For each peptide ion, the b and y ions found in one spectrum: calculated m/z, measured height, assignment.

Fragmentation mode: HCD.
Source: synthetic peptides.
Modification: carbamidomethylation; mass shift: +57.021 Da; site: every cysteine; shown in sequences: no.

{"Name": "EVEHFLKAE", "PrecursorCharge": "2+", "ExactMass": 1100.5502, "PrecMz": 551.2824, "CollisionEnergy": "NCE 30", "mzs": [148.060,219.098,229.118,347.193,358.161,372.706,437.227,460.277,477.756,486.761,495.220,607.345,642.288,744.404,755.372,873.446,883.467,954.504], "intensities": [599,999,320,559,80,599,480,400,599,320,240,519,440,440,559,400,160,80], "ion": ["y1","y2","b2","y3","b3","y6^2","y7^2","y4","b8^2","y8^2","b4","y5","b5","y6","b6","y7","b7","b8"]}

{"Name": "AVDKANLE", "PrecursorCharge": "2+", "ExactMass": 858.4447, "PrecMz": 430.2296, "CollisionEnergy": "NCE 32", "mzs": [148.060,171.113,261.145,414.235,485.272,574.320,599.315,689.346,712.399], "intensities": [999,250,130,100,60,90,320,490,70], "ion": ["y1","b2","y2","b4","b5","y5","b6","y6","b7"]}

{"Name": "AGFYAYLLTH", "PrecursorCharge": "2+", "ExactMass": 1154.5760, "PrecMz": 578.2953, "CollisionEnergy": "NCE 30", "mzs": [129.066,156.077,257.124,276.134,323.682,370.208,439.198,440.732,483.293,510.235,514.266,646.356,673.298,717.393,786.382,880.456,1027.525,1084.546], "intensities": [60,450,639,579,10,360,130,50,320,80,40,679,30,999,10,589,40,50], "ion": ["b2","y1","y2","b3","y5^2","y3","b4","y7^2","y4","b5","y8^2","y5","b6","y6","b7","y7","y8","y9"]}

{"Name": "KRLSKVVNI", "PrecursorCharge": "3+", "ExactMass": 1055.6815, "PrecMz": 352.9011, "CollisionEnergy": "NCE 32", "mzs": [132.102,243.163,246.145,285.203,307.211,356.745,406.279,463.301,485.319,613.414,712.483,811.551], "intensities": [999,58,77,135,384,903,692,269,634,922,672,211], "ion": ["y1","b4^2","y2","b2","b5^2","b6^2","b7^2","b8^2","b4","b5","b6","b7"]}

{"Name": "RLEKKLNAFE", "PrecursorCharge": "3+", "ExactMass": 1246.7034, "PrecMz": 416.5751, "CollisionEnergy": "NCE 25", "mzs": [148.060,270.192,295.129,328.216,384.758,399.235,441.780,477.298,527.330,550.832,655.425], "intensities": [450,20,90,20,20,50,50,579,20,999,20], "ion": ["y1","b2","y2","b5^2","b6^2","b3","b7^2","b8^2","b4","b9^2","b5"]}

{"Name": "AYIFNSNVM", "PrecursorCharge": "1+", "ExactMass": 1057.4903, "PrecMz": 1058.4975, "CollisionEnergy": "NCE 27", "mzs": [235.108,249.127,348.192,363.170,450.202,495.260,609.303,696.335,711.313,810.378,824.397,909.446], "intensities": [739,60,999,50,50,240,220,320,150,220,50,739], "ion": ["b2","y2","b3","y3","y4","b4","b5","b6","y6","b7","y7","b8"]}

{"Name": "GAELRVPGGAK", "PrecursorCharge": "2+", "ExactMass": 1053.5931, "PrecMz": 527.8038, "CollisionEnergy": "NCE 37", "mzs": [129.066,147.113,218.150,258.108,264.150,275.171,332.193,342.711,371.193,399.253,419.233,429.246,463.775,499.293,527.294,528.314,626.362,684.415,723.415,780.436,797.499,837.458,908.495,926.542], "intensities": [290,709,200,210,20,140,140,20,40,360,60,559,170,160,589,999,290,190,30,250,230,659,579,380], "ion": ["b2","y1","y2","b3","b5^2","y3","y4","y7^2","b4","y8^2","b9^2","y5","y9^2","y10^2","b5","y6","b6","y7","b7","b8","y8","b9","b10","y9"]}

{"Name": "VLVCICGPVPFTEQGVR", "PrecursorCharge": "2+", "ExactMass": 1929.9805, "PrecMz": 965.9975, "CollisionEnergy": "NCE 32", "mzs": [175.119,213.160,274.187,312.228,331.209,459.267,467.243,472.259,585.343,588.310,673.830,689.358,802.395,836.426,899.448,916.463,933.479,1032.547,1129.600,1186.621,1346.652,1459.736,1619.767,1718.835], "intensities": [110,519,10,180,70,150,50,200,50,50,20,100,20,40,20,70,999,30,420,679,809,210,130,20], "ion": ["y1","b2","y2","b3","y3","y4","y8^2","b4","b5","y5","y12^2","y6","b7","y7","b8","y16^2","y8","y9","y10","y11","y12","y13","y14","y15"]}

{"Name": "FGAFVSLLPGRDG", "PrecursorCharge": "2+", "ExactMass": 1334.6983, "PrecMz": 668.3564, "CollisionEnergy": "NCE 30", "mzs": [205.097,276.134,404.189,423.203,501.242,522.271,609.303,614.326,722.387,727.410,814.442,835.471,913.510,1060.579,1131.616,1188.637], "intensities": [200,440,40,150,809,70,10,320,20,250,999,20,360,140,20,40], "ion": ["b2","b3","y4","b4","y5","b5","b6","y6","b7","y7","y8","b8","y9","y10","y11","y12"]}

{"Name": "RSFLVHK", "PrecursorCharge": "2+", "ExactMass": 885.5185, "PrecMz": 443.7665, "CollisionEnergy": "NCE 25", "mzs": [147.113,284.172,370.714,504.293,603.361,740.420], "intensities": [360,320,480,120,999,599], "ion": ["y1","y2","b6^2","b4","b5","b6"]}

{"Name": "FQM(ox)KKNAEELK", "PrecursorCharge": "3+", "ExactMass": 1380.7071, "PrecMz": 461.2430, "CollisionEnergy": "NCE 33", "mzs": [147.113,260.197,276.134,340.183,389.239,397.205,416.232,423.170,432.723,480.280,497.245,518.282,553.797,561.766,589.319,617.827,703.362,831.457,959.552], "intensities": [999,999,649,40,210,40,50,40,40,130,90,270,529,170,430,100,629,400,100], "ion": ["y1","y2","b2","b5^2","y3","b6^2","y7^2","b3","b7^2","y8^2","b8^2","y4","y9^2","b9^2","y5","y10^2","y6","y7","y8"]}